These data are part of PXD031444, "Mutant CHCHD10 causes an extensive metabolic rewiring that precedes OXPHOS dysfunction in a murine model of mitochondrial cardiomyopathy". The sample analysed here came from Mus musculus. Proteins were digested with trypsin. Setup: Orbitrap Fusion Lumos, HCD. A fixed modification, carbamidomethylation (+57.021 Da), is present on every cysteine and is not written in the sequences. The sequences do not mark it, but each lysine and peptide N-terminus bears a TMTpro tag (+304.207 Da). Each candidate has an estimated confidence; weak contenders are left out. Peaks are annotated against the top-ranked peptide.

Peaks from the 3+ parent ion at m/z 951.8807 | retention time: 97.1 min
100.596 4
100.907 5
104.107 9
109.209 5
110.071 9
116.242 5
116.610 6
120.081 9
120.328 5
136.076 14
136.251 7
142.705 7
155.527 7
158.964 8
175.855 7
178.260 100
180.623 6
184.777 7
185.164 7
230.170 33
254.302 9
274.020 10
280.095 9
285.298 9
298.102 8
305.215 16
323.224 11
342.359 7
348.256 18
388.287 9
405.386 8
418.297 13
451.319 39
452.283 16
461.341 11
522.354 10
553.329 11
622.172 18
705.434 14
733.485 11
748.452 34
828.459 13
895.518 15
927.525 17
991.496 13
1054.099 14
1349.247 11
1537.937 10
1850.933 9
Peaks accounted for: immonium F at 120.08; cleaved tag at 305.22; y1 at 451.32; b1 at 452.28; y2 at 522.35; b2 at 553.33; y4 at 748.45; b4 at 828.46; y5 at 895.52; b5 at 927.53
Peptide: FTFQVLIDEKEFPEAK (99%)
Monoisotopic mass: 2852.6146 Da
Share of listed intensity explained: 28%
Backbone bonds with an ion: 8 of 15
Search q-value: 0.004
Source protein: Interferon-induced, double-stranded RNA-activated protein kinase (Eif2ak2, Q03963)
Protein positions: 40-55
Measured neutral mass: 2852.620 Da
Stretches of unproven order: F3-Q4, L6-E11, P13-E14